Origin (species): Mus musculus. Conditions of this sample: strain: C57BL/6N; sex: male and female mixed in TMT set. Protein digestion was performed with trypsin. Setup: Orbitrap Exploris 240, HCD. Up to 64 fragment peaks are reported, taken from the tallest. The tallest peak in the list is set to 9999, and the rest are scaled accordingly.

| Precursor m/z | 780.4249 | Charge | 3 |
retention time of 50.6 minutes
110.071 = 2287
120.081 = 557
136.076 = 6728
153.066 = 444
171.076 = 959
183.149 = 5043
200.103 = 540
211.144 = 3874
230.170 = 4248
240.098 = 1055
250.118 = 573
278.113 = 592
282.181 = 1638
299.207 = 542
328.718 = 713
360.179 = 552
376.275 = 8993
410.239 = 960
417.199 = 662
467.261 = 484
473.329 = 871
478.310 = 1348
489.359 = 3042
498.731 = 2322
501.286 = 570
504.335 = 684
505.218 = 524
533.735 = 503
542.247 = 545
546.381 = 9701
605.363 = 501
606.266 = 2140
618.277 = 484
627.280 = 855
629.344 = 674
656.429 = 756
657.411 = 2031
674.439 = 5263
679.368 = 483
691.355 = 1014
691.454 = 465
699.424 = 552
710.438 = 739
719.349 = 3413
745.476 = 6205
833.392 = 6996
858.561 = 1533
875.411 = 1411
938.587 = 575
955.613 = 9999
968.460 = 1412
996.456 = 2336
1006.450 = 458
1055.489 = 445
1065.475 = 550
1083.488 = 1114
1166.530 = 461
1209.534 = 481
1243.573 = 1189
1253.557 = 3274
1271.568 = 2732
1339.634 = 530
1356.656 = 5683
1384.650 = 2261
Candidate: RSTC(cam)TINYSTSLPLAQGIK(tmt)
Conf.: 0.99
Modified residues: carbamidomethylation on C4 and a TMT 6/10/11-plex tag on K19
Calculated mass: 2338.2518 Da
Precursor mass error: +0.5 ppm
Explained intensity: 88%
Backbone bonds with an ion: 14 of 18
Protein match: Alpha-aminoadipic semialdehyde dehydrogenase (Aldh7a1, Q9DBF1)
Location: 519-537
Precursor neutral mass: 2338.253 Da
Annotated peaks: {"y7": 955.61, "y3": 546.38, "y1": 376.28, "b7": 833.39, "Y immonium": 136.08, "y5": 745.48, "a12": 1356.66, "y4": 674.44, "int LP-CO": 183.15, "cleaved tag": 230.17, "int LP": 211.14, "b6": 719.35, "b11-H2O": 1253.56, "y2": 489.36, "b11": 1271.57, "b8": 996.46, "b8²⁺": 498.73, "b12": 1384.65, "b5": 606.27, "y4-NH3": 657.41, "int PLA": 282.18, "y6": 858.56, "a8": 968.46, "y7²⁺": 478.31, "a11": 1243.57, "b9": 1083.49, "a6": 691.36, "int PLAQ": 410.24, "b11-H2O²⁺": 627.28, "y4-H2O": 656.43, "b7²⁺": 417.20, "int NY": 278.11, "y7-NH3": 938.59, "int NY-CO": 250.12, "b6²⁺": 360.18, "b9-H2O": 1065.48, "b9²⁺": 542.25, "int AQ": 200.10, "b4": 505.22, "b9-NH3²⁺": 533.74, "int PLAQG": 467.26, "b10-H2O": 1166.53, "a9": 1055.49}